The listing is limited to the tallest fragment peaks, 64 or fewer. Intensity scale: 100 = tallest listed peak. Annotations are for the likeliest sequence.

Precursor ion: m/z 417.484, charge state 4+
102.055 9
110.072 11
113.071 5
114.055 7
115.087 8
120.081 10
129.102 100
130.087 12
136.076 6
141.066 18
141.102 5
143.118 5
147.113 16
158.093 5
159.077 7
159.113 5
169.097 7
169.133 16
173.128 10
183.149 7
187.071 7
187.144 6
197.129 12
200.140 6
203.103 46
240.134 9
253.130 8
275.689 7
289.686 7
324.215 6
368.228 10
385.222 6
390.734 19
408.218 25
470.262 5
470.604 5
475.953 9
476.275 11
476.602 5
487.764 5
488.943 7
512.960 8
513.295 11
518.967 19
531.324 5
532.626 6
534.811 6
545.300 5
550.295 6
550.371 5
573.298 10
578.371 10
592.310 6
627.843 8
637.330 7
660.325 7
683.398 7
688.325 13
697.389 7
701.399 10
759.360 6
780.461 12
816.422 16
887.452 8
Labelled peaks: immonium E = 102.055, a2 = 159.077, b2 = 187.071, y2 = 203.103, y8++ = 390.734, b14+++ = 488.943, y15+++ = 532.626, b12++ = 627.843, b7 = 759.360, y8 = 780.461, b8 = 887.452
Rank 1: ADSRESLKPAAKPLPS
ID confidence: favoured
Measured neutral mass: 1665.907 Da

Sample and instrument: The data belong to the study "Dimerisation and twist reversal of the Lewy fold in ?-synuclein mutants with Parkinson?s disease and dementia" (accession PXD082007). Derived from Homo sapiens. Conditions of this sample: material: brain; extract: sarkosyl-insoluble fraction; method: label-free LC-MS/MS, Q Exactive Plus. Digestion of the proteins employed trypsin. Note that fragmentation was by HCD.